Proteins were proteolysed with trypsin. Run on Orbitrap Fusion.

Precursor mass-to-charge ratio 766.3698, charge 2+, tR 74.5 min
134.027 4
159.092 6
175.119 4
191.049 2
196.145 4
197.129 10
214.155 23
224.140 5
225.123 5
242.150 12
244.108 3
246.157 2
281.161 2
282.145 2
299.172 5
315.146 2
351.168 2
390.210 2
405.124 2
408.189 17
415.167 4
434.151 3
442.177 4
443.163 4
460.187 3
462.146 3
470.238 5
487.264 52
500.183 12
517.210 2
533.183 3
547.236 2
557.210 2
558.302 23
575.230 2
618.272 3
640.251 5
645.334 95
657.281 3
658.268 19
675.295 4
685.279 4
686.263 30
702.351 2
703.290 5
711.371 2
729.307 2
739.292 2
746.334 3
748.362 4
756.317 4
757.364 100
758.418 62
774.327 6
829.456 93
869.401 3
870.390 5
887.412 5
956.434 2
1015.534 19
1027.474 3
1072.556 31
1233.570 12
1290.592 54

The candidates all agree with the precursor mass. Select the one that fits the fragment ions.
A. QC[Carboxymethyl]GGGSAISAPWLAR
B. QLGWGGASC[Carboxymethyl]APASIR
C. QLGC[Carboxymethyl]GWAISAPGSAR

QLGC[Carboxymethyl]GWAISAPGSAR, choice C.

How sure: 0.99
Peak identities:
mz,ion
175.119,y1
246.157,y2
390.210,y4
487.264,y5
558.302,y6
645.334,y7
758.418,y8
829.456,y9
1015.534,y10
1072.556,y11
1233.570,y12
1290.592,y13
242.150,b2
299.172,b3
460.187,b4
517.210,b5
703.290,b6
774.327,b7
887.412,b8
470.238,y5-NH3
224.140,b2-H2O
225.123,b2-NH3
281.161,b3-H2O
282.145,b3-NH3
442.177,b4-H2O
443.163,b4-NH3
500.183,b5-NH3
685.279,b6-H2O
686.263,b6-NH3
756.317,b7-H2O
869.401,b8-H2O
870.390,b8-NH3
956.434,b9-H2O
1027.474,b10-H2O
214.155,a2
675.295,a6
746.334,a7
757.364,p-H2O 2+
244.108,internal-GW
315.146,internal-GWA
405.124,internal-C[Carboxymethyl]GW
462.146,internal-GC[Carboxymethyl]GW
159.092,imm(W)